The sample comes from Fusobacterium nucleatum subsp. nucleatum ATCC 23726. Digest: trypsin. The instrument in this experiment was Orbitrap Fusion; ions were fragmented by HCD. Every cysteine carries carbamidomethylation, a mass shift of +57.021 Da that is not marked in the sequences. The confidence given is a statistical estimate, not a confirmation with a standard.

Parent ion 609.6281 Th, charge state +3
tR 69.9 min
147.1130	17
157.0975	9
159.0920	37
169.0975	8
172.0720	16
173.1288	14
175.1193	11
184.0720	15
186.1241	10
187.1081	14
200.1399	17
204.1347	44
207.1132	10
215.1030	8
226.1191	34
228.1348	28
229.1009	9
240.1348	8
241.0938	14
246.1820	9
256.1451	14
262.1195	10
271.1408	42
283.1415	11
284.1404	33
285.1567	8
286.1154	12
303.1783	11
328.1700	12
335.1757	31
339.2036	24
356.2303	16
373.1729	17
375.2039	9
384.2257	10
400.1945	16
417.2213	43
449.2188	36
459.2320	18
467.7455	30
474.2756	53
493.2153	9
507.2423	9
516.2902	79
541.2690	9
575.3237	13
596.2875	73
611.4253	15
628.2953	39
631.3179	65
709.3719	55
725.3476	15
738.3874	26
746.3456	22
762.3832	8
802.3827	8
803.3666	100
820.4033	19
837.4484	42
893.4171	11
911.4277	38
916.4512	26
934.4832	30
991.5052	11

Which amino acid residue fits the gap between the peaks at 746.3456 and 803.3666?
The gap is 57.0210, which matches glycine (G), residue mass 57.0215.

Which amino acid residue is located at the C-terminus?
R, that is, arginine.

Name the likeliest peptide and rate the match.
KEDPASPWLGDN(+0.98)VNAGR [0.99]

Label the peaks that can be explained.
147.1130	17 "n/a"
157.0975	9 "n/a"
159.0920	37 "imm. W"
169.0975	8 "n/a"
172.0720	16 "n/a"
173.1288	14 "n/a"
175.1193	11 "y(1)+"
184.0720	15 "n/a"
186.1241	10 "n/a"
187.1081	14 "n/a"
200.1399	17 "n/a"
204.1347	44 "n/a"
207.1132	10 "n/a"
215.1030	8 "n/a"
226.1191	34 "n/a"
228.1348	28 "n/a"
229.1009	9 "n/a"
240.1348	8 "b(2)-H2O+"
241.0938	14 "n/a"
246.1820	9 "n/a"
256.1451	14 "n/a"
262.1195	10 "n/a"
271.1408	42 "n/a"
283.1415	11 "n/a"
284.1404	33 "n/a"
285.1567	8 "internal VNA"
286.1154	12 "n/a"
303.1783	11 "y(3)+"
328.1700	12 "n/a"
335.1757	31 "n/a"
339.2036	24 "n/a"
356.2303	16 "n/a"
373.1729	17 "b(3)+"
375.2039	9 "n/a"
384.2257	10 "n/a"
400.1945	16 "y(4)-NH3+"
417.2213	43 "y(4)+"
449.2188	36 "n/a"
459.2320	18 "n/a"
467.7455	30 "n/a"
474.2756	53 "n/a"
493.2153	9 "n/a"
507.2423	9 "n/a"
516.2902	79 "y(5)+"
541.2690	9 "n/a"
575.3237	13 "n/a"
596.2875	73 "n/a"
611.4253	15 "n/a"
628.2953	39 "b(6)+"
631.3179	65 "y(6)+"
709.3719	55 "n/a"
725.3476	15 "b(7)+"
738.3874	26 "n/a"
746.3456	22 "y(7)+"
762.3832	8 "n/a"
802.3827	8 "n/a"
803.3666	100 "y(8)+"
820.4033	19 "n/a"
837.4484	42 "n/a"
893.4171	11 "b(8)-H2O+"
911.4277	38 "b(8)+"
916.4512	26 "y(9)+"
934.4832	30 "n/a"
991.5052	11 "n/a"

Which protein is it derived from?
Major outer membrane protein (HMPREF0397_1003, D5RCR8), residues 77 to 93.

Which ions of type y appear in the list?
y1, y3, y4, y5, y6, y7, y8 and y9.

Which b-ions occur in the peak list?
b3, b6, b7 and b8.